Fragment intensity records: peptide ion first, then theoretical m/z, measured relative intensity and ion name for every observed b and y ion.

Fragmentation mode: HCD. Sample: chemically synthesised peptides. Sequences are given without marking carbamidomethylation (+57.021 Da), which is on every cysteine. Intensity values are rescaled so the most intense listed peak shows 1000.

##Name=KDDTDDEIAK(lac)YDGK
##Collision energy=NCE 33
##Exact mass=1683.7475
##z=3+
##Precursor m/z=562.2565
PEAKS
147.113;88 "y1"
204.134;317 "y2"
244.129;62 "b2"
288.119;12 "b5++"
319.161;260 "y3"
341.674;46 "y5++"
359.156;58 "b3"
377.193;103 "y6++"
433.735;33 "y7++"
460.204;38 "b4"
482.225;469 "y4"
575.231;216 "b5"
682.341;469 "y5"
690.258;379 "b6"
753.378;1000 "y6"
819.300;779 "b7"
866.462;123 "y7"
932.384;132 "b8"
1003.421;45 "b9"

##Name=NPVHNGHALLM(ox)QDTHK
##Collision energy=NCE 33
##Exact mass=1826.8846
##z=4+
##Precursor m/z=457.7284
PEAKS
147.113;651 "y1"
193.113;227 "y3++"
212.103;151 "b2"
259.118;468 "y6+++"
284.172;714 "y2"
311.171;182 "b3"
378.680;290 "b7++"
385.219;1000 "y3"
388.174;139 "y6++"
414.199;988 "b8++"
444.716;316 "y7++"
470.741;392 "b9++"
500.246;952 "y4"
506.581;458 "y13+++"
527.283;202 "b10++"
628.305;577 "y5"
690.838;182 "y12++"
759.368;128 "y13++"
775.340;634 "y6"
888.424;340 "y7"

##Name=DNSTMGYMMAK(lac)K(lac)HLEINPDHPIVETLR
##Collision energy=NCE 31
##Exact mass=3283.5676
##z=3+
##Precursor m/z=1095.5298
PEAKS
175.119;234 "y1"
230.077;661 "b2"
288.203;38 "y2"
317.109;223 "b3"
389.251;149 "y3"
414.253;27 "y7++"
418.157;278 "b4"
482.782;279 "y8++"
518.293;159 "y4"
540.296;42 "y9++"
549.197;72 "b5"
588.822;472 "y10++"
606.219;95 "b6"
617.362;133 "y5"
645.844;246 "y11++"
702.386;94 "y12++"
730.446;55 "y6"
766.907;122 "y13++"
769.282;139 "b7"
823.449;94 "y14++"
827.499;1000 "y7"
891.979;344 "y15++"
900.323;68 "b8"
941.413;22 "b15++"
964.557;601 "y8"
992.037;318 "y16++"
997.955;9 "b16++"
1031.363;9 "b9"
1054.976;22 "b17++"
1079.584;55 "y9"
1092.095;263 "y17++"
1102.400;15 "b10"
1103.502;1 "b18++"
1127.613;479 "y18++"
1176.637;514 "y10"
1193.133;505 "y19++"
1229.545;59 "b20++"
1258.654;551 "y20++"
1290.680;254 "y11"
1302.516;12 "b11"
1334.614;22 "b22++"
1340.185;277 "y21++"
1368.696;737 "y22++"
1403.764;120 "y12"
1434.216;298 "y23++"
1484.740;103 "y24++"
1502.632;14 "b12"
1528.256;39 "y25++"
1532.807;85 "y13"
1555.735;13 "b26++"
1639.691;13 "b13"
1645.891;54 "y14"
1752.775;6 "b14"
1782.950;80 "y15"
1881.818;18 "b15"
1994.902;10 "b16"

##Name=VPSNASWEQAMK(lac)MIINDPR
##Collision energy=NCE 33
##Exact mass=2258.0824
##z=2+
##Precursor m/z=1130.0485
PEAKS
175.119;157 "y1"
197.128;44 "b2"
272.172;1000 "y2"
284.160;24 "b3"
398.203;37 "b4"
469.241;41 "b5"
501.242;28 "y4"
614.326;42 "y5"
727.410;24 "y6"
858.450;30 "y7"
999.453;19 "b9"
1058.566;32 "y8"
1189.607;48 "y9"
1260.644;45 "y10"
1388.703;31 "y11"
1517.745;27 "y12"

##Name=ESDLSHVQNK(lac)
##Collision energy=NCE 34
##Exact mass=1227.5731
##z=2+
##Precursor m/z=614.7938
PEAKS
110.071;57 "Imm-H"
217.082;203 "b2"
332.109;7 "b3"
392.701;107 "y6++"
445.193;27 "b4"
505.731;10 "b9++"
784.395;1000 "y6"
896.411;16 "b8"
1010.454;37 "b9"

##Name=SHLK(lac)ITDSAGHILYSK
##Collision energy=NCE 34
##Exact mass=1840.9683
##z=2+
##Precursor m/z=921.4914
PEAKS
147.113;73 "y1"
225.098;1000 "b2"
234.145;129 "y2"
338.182;744 "b3"
397.208;200 "y3"
510.292;218 "y4"
538.298;511 "b4"
596.304;133 "y11++"
610.307;323 "b11++"
623.376;90 "y5"
651.382;187 "b5"
652.846;49 "y12++"
666.849;130 "b12++"
723.391;85 "b13++"
752.430;27 "b6"
760.435;34 "y6"
804.923;30 "b14++"
809.446;28 "y14++"
817.457;77 "y7"
867.457;74 "b7"
888.494;35 "y8"
975.526;116 "y9"
1025.526;26 "b9"
1082.548;117 "b10"
1090.553;80 "y10"
1191.600;350 "y11"
1219.607;113 "b11"
1304.684;210 "y12"
1332.691;67 "b12"
1445.775;52 "b13"
1504.801;179 "y13"
1617.885;140 "y14"